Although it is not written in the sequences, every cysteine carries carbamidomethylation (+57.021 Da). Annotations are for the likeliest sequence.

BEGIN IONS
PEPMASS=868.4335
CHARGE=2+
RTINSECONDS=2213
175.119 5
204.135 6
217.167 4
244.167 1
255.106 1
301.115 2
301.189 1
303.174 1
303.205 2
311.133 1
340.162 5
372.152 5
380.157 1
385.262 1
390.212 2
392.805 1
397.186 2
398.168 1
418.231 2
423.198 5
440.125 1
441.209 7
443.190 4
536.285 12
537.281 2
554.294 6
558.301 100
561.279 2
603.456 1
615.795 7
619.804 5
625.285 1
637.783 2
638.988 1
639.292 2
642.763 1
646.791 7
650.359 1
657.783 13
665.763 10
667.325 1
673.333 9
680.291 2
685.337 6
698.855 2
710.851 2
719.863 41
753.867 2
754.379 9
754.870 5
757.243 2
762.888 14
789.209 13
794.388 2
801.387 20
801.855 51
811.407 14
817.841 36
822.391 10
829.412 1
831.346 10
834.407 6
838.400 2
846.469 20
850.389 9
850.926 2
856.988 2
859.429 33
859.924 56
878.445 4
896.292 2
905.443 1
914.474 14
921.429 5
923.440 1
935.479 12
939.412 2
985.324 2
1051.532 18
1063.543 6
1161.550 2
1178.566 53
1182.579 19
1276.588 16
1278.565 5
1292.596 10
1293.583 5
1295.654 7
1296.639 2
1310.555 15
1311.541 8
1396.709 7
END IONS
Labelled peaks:
- y1, 175.119
- y2, 303.174
- b3, 340.162
- y3, 390.212
- b4-H2O, 423.198
- b4, 441.209
- b5-H2O, 536.285
- b5, 554.294
- y5, 558.301
- b6-H2O, 667.325
- y6, 673.333
- b6, 685.337
- y12++, 698.855
- y13-NH3++, 754.379
- y13++, 762.888
- y7, 801.387
- y14++, 811.407
- b7, 822.391
- p-H2O++, 859.429
- p-NH3++, 859.924
- y8, 914.474
- b8, 935.479
- y9, 1051.532
- b9, 1063.543
- b10-NH3, 1161.550
- b10, 1178.566
- y10, 1182.579
- y11, 1295.654
- y12, 1396.709
Call: NPQTIMHIQDPASQR
Assignment confidence: 0.99
Chemical formula: C72H118N24O24S
Explained intensity: 54%
Backbone bonds with an ion: 13 of 14
Precursor neutral mass: 1734.852 Da

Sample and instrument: Species sampled: Homo sapiens. Precursors were fragmented using HCD.